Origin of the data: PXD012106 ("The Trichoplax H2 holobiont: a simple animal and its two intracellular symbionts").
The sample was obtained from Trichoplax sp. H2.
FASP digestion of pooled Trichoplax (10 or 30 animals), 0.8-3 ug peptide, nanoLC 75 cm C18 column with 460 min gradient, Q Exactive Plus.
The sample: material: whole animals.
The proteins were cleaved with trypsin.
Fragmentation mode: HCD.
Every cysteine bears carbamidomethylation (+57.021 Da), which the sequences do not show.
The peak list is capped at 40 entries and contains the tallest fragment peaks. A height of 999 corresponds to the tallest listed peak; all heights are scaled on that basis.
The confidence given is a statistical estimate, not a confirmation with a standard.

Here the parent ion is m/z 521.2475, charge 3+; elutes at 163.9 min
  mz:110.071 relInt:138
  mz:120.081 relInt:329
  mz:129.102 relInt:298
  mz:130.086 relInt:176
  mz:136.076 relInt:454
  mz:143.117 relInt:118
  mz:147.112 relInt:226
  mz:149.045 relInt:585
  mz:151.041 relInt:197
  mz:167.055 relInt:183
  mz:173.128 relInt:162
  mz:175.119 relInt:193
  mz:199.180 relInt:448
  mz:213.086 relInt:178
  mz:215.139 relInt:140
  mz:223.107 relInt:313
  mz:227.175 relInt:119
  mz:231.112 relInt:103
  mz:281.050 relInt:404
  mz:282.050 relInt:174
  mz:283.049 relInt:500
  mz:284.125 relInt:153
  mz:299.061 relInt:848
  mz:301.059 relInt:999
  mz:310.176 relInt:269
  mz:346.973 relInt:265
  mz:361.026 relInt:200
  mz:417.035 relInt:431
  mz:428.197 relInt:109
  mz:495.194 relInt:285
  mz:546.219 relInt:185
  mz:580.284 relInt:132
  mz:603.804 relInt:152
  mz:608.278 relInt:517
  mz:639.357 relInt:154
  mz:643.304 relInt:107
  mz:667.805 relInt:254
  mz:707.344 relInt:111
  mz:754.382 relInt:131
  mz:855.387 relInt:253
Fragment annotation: 147.11: y1, 310.18: y2, 643.30: y5, 855.39: y7, 428.20: y7^2, 495.19: b5, 608.28: b6, 707.34: b7, 129.10: y1-H2O, 130.09: y1-NH3, 580.28: a6, 284.13: internal-PDA, 546.22: internal-PDAFD, 110.07: imm(H), 120.08: imm(F), 136.08: imm(Y)
Best candidate: NAHGDIVPDAFDYK
Conf.: high
Modified residues: none
Calculated mass: 1560.7209 Da
Explained intensity: 34%
Cleavages seen: 6 of 13
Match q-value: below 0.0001
Protein: SH3 domain-containing protein (TRIADDRAFT_59818, B3S6I6)
Position in protein: 2391-2404
Measured neutral mass: 1560.721 Da
Order taken from the database: N1-D5, P8-D9, A10-D12